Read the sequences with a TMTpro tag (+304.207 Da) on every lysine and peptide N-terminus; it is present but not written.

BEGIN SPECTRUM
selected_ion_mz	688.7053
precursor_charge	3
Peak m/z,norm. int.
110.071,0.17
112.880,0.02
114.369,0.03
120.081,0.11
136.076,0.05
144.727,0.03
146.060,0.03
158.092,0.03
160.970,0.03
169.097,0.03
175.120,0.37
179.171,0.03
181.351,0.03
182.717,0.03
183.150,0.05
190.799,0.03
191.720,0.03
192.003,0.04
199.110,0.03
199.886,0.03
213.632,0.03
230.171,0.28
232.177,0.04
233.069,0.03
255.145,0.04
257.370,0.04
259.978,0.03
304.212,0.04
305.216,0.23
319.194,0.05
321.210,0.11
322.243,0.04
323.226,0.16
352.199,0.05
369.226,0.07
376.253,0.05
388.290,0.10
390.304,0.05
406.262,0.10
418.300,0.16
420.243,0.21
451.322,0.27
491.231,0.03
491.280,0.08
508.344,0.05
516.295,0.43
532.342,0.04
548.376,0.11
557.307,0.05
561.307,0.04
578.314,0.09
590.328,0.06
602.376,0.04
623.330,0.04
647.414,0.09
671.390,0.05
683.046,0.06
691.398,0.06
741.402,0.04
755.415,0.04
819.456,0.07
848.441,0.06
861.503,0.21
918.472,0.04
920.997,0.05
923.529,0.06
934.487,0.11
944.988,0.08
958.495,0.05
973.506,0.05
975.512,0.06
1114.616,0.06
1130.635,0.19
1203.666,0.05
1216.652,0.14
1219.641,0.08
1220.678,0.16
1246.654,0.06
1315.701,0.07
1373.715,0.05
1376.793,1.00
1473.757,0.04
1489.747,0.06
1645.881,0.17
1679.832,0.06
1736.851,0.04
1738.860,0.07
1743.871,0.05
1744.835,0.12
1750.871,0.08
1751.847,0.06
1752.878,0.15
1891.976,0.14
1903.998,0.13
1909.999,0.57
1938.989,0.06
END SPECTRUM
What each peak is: 175.120 [y1 +R] | 304.212 [y2^2 +K] | 406.262 [y4^2 +FG] | 1130.635 [y6 +W[+3.9949]E] | 623.330 [y7^2 +D] | 1373.715 [y8 +Q] | 420.243 [b1 +D] | 491.280 [b2 +A] | 578.314 [b3 +S] | 691.398 [b4 +L] | 819.456 [b5 +Q] | 934.487 [b6 +D] | 158.092 [y1-NH3] | 647.414 [y3-NH3] | 923.529 [y5-NH3] | 557.307 [y6-NH3^2] | 120.081 [imm(F)] | 305.216 [tag ion]
Best match: DASLQDW[+3.9949]EFGKR (prob. 90%)
Modifications: oxidation to kynurenine on W7
Mass error: +0.4 ppm
Explained intensity: 21%
Backbone bonds with an ion: 9 of 11
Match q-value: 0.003
Measured neutral mass: 2063.094 Da
Order not shown by the fragments: W7-E8, F9-G10

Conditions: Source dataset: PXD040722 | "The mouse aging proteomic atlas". In terms of species, the sample is from Mus musculus. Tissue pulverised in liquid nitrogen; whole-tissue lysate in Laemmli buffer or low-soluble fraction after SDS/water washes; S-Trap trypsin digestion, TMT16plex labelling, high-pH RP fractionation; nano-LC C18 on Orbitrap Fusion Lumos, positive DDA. Sample conditions: strain: C57BL/6J; genotype: wild type; mixed in run: ages 6, 15, 24 and 30 months. Digestion of the proteins employed trypsin. These spectra were measured on Orbitrap Fusion Lumos.